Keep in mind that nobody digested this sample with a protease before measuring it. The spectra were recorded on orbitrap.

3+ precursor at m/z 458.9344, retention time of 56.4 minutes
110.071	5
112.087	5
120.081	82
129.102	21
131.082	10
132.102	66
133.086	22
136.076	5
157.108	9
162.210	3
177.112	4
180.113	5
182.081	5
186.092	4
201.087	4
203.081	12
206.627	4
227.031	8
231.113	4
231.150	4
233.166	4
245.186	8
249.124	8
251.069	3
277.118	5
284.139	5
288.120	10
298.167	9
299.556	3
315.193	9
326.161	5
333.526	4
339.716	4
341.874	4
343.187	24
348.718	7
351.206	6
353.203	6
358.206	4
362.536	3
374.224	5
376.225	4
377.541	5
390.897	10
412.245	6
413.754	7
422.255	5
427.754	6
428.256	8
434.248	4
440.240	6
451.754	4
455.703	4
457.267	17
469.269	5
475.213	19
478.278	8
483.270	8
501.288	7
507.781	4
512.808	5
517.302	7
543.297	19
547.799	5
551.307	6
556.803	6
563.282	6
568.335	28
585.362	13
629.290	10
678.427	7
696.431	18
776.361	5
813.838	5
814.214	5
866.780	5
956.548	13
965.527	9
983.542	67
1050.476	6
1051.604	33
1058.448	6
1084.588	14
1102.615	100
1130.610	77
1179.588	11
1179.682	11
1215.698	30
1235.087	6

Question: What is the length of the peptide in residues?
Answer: Residues: 11.

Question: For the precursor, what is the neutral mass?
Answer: It comes to 1373.781 Da, via (m/z − 1.00728) × 3.

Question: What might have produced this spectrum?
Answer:
1) RWPKKSAEFLL (0.99)

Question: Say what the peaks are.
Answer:
112.087,imm(R-NH3)
120.081,imm(F)
132.102,y1+
201.087,internal AE
245.186,y2+
249.124,internal EF-CO
277.118,internal EF
284.139,internal WP
288.120,internal SAE
315.193,a2+
326.161,b2-NH3+
339.716,b5-H2O++
343.187,b2+
348.718,b5++
412.245,a3+
427.754,b7++
440.240,b3+
483.270,b8-H2O++
551.307,b4-NH3+
556.803,b9-H2O++
568.335,b4+
696.431,b5+
965.527,b8-H2O+
983.542,b8+
1102.615,a9+
1130.610,b9+

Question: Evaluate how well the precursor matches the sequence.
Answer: Calc. m/z 458.9346, error -0.4 ppm.

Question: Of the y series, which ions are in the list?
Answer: y1 and y2.

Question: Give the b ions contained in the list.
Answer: b2, b3, b4, b5, b7, b8 and b9.

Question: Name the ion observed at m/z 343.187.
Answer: You are looking at b2+ at m/z 343.187, which corresponds to the first 2 residues (RW), charge 1+.